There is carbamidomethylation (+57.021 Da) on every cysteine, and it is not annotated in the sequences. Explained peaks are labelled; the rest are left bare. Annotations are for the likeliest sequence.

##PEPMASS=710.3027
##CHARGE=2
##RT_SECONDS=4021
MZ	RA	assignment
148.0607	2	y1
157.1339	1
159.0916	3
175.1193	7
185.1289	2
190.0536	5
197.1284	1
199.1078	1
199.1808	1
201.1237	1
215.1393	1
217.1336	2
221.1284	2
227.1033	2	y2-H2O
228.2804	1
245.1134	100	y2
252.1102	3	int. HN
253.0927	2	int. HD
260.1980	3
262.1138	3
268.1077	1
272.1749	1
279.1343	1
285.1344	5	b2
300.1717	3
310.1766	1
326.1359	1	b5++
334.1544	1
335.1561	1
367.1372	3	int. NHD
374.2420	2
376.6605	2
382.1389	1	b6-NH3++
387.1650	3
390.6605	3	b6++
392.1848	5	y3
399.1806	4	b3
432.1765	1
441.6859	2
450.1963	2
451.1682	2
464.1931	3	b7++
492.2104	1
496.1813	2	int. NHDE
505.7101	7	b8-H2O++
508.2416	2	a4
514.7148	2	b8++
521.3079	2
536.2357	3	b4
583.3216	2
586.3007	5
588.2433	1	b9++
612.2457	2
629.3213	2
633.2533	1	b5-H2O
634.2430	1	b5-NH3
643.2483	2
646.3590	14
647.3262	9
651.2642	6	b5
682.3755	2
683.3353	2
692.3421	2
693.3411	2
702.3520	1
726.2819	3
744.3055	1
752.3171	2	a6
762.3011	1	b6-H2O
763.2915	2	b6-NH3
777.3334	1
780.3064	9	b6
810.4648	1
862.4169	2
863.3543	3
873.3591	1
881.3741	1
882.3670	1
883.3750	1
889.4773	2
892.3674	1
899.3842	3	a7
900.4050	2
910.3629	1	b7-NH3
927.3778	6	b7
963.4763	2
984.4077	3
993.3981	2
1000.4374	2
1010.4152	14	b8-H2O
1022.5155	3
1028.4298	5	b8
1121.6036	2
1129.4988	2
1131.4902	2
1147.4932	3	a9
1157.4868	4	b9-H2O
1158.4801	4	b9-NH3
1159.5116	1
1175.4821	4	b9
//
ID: FHNHDEFTFPE (very strong)
Mass error: +1.2 ppm | Bonds covered: 9 of 10

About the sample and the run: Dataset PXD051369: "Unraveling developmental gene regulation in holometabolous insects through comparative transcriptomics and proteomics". Sample source (organism): Bombyx mori. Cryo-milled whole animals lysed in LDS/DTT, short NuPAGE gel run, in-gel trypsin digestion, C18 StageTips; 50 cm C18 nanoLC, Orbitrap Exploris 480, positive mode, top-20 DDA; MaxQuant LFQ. Sample conditions: material: whole animal; time: pupa, day 3 post-pupation; stage: pupa. Proteolytic enzyme: trypsin. These are HCD spectra acquired on Orbitrap Exploris 480.